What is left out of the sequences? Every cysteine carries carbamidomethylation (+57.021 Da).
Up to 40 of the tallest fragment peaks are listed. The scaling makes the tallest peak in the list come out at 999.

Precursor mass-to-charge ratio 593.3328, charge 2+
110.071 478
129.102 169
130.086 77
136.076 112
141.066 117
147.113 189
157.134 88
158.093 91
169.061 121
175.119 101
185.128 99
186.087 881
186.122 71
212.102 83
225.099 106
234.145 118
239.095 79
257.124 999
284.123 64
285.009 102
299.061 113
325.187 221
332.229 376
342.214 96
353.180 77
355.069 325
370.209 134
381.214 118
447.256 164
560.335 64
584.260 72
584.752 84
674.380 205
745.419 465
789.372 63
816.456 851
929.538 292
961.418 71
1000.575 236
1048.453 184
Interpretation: QQLAKLAEER
Match confidence: 90%
Modifications: none; Formula: C50H88N16O17; Share of listed intensity explained: 37%; Bonds covered: 4 of 9; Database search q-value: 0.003; Protein's organism: Danio rerio
Peaks accounted for: 158.093 is y1-NH3 | 175.119 is y1 | 257.124 is b2 | 342.214 is a3 | 353.180 is b3-NH3 | 370.209 is b3 | 745.419 is y6 | 816.456 is y7 | 929.538 is y8

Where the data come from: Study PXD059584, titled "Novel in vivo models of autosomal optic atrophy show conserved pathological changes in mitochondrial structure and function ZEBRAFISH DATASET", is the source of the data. The sample is from Danio rerio. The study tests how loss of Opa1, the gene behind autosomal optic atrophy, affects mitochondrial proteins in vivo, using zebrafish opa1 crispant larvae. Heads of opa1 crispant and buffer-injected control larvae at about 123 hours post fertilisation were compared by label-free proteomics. The sample: material: larval heads. Digestion protease: trypsin. Acquired on Q Exactive. Peaks come from MaxQuant's processed lists, in which most multiply charged fragments are given as 1+.